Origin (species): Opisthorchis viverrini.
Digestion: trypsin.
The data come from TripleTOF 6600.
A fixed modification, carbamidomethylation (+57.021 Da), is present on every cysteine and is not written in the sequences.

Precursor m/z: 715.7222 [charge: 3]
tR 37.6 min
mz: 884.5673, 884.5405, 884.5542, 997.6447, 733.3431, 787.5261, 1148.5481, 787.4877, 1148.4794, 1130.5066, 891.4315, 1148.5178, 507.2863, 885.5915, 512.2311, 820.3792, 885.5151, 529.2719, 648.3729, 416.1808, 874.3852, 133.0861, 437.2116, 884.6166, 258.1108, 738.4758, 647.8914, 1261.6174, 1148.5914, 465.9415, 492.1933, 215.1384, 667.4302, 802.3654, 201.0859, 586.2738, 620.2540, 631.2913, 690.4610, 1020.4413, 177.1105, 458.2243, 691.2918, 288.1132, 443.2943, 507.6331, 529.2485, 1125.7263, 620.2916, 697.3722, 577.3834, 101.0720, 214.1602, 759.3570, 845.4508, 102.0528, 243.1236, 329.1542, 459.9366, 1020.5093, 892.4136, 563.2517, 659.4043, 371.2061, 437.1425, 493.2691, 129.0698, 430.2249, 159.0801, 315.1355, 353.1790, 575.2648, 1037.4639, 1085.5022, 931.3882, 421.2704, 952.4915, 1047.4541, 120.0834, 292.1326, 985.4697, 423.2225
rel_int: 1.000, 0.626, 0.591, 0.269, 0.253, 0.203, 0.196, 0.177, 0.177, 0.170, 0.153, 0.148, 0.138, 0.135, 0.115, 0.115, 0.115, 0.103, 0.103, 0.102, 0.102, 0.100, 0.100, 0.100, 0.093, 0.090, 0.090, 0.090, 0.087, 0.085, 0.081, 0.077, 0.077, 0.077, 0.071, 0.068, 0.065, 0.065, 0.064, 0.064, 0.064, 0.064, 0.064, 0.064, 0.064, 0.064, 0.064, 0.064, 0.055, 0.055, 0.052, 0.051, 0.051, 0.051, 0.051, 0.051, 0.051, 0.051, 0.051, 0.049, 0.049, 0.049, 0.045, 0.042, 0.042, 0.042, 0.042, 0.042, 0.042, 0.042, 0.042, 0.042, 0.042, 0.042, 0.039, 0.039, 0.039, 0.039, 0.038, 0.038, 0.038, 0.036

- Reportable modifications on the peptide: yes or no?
  No modifications to list.

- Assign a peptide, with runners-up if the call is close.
  LTNEAGFSAEQLPPLIVFAK
Confidence in the match: 0.99

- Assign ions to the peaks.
  690.4610 y6, 884.5542 y8, 997.6447 y9, 215.1384 b2, 458.2243 b4, 529.2719 b5, 586.2738 b6, 733.3431 b7, 820.3792 b8, 891.4315 b9, 1148.5178 b11, 1261.6174 b12, 512.2311 b5-NH3, 802.3654 b8-H2O, 874.3852 b9-NH3, 1130.5066 b11-H2O, 101.0720 immonium Q, 120.0834 immonium F